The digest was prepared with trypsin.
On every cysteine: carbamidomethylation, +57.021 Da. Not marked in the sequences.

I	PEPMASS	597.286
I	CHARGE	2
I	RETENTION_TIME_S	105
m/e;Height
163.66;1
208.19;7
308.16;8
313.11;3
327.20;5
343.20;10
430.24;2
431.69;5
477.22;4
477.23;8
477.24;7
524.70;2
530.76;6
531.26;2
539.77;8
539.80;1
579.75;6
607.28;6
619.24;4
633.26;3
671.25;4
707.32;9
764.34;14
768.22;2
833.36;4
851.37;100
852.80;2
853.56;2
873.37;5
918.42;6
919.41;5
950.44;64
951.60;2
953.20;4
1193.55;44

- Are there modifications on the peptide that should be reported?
  Negative.

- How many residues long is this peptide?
  12 residues long.

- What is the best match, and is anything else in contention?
  DKVSGTESGGEK
Certainty: 99%

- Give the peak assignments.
  b(3)	343.20
b(4)	430.24
y(5)	477.23
y(11)-H2O++	530.76
y(11)-NH3++	531.26
y(11)++	539.77
y(7)	707.32
y(8)	764.34
y(9)-H2O	833.36
y(9)	851.37
b(10)	918.42
y(10)	950.44
prec	1193.55

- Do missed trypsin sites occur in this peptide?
  The chain stayed uncut after K2, which makes 1.